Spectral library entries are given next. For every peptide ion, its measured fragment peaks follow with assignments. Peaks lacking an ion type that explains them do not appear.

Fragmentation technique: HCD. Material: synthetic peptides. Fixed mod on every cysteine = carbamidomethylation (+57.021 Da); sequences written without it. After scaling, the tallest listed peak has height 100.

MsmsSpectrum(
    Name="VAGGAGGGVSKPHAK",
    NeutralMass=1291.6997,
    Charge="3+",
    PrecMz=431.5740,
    Mz=[143.118, 147.113, 171.113, 186.087, 218.150, 243.108, 257.124, 398.549, 440.753, 452.261, 469.265, 504.783, 509.246, 533.293, 552.800, 561.804, 580.354, 588.320, 597.323, 667.388, 823.479, 880.497, 937.519],
    I=[20, 1, 20, 1, 2, 1, 1, 1, 2, 6, 9, 5, 1, 7, 4, 100, 1, 2, 61, 7, 1, 2, 3],
    annotation=["a2", "y1", "b2", "int(AGG)", "y2", "int(GGAG)", "int(AGGA)", "y14+++", "y9++", "y4", "y10++", "y11++", "b8-H2O", "y12++", "y13-H2O++", "y13++", "y5", "y14-H2O++", "y14++", "y6", "y8", "y9", "y10"]
)
Confidence: 99%

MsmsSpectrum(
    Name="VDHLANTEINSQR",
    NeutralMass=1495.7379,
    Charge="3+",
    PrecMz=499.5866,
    Mz=[175.119, 203.103, 213.087, 228.134, 231.098, 244.116, 252.630, 300.167, 300.658, 303.177, 309.172, 325.667, 352.161, 367.185, 367.677, 376.190, 390.209, 424.217, 431.706, 432.202, 440.711, 465.246, 486.242, 487.226, 493.583, 497.253, 504.252, 536.283, 545.270, 599.326, 600.310, 617.336, 650.326, 728.369, 729.355, 733.363, 746.379, 751.373, 847.428, 862.405, 880.416, 993.500],
    I=[3, 1, 2, 2, 3, 2, 4, 1, 3, 3, 12, 2, 3, 9, 8, 7, 21, 3, 29, 18, 16, 5, 2, 8, 11, 2, 100, 7, 1, 2, 8, 76, 13, 2, 2, 8, 9, 17, 1, 9, 40, 3],
    annotation=["y1", "int(TE-CO)", "int(TE-H2O)", "int(IN)", "int(TE)", "y4-NH3++", "y4++", "y5-H2O++", "y5-NH3++", "y2", "y5++", "b6++", "b3", "b7-H2O++", "b7-NH3++", "b7++", "y3", "y7++", "b8-H2O++", "b8-NH3++", "b8++", "b4", "y4-H2O", "y4-NH3", "precursor-H2O+++", "b9++", "y4", "b5", "b10-H2O++", "y5-H2O", "y5-NH3", "y5", "b6", "y6-H2O", "y6-NH3", "b7-H2O", "y6", "b7", "y7", "b8-H2O", "b8", "b9"]
)
Confidence: 99%

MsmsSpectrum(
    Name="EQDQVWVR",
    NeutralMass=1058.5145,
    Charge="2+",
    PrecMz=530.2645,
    Mz=[101.071, 102.055, 158.092, 175.119, 240.098, 241.079, 244.093, 258.108, 274.187, 286.154, 355.125, 372.151, 443.240, 456.737, 460.266, 483.182, 559.334, 582.251, 670.369, 687.393, 785.393, 802.420, 913.451],
    I=[3, 7, 4, 47, 44, 6, 16, 6, 41, 3, 29, 17, 4, 6, 100, 17, 45, 7, 16, 24, 8, 61, 7],
    annotation=["imm. Q", "a1", "y1-NH3", "y1", "b2-H2O", "b2-NH3", "int(QD)", "b2", "y2", "int(VW)", "b3-H2O", "int(QDQ)", "y3-NH3", "y7-H2O++", "y3", "b4-H2O", "y4", "b5-H2O", "y5-NH3", "y5", "y6-NH3", "y6", "y7-NH3"]
)
Confidence: 99%

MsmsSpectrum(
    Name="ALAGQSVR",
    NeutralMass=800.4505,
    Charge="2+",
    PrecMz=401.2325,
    Mz=[101.071, 129.065, 157.133, 158.092, 175.119, 185.128, 236.138, 245.143, 256.166, 257.125, 274.188, 300.658, 309.171, 361.219, 365.716, 489.282, 529.273, 546.299, 617.336, 730.422],
    I=[1, 1, 56, 2, 8, 31, 2, 3, 3, 2, 1, 1, 3, 8, 3, 5, 2, 33, 100, 2],
    annotation=["imm. Q", "int(AG)", "a2", "y1-NH3", "y1", "b2", "y4-H2O++", "y4++", "b3", "int(AGQ)", "y2", "y6-NH3++", "y6++", "y3", "y7++", "y4", "y5-NH3", "y5", "y6", "y7"]
)
Confidence: 99%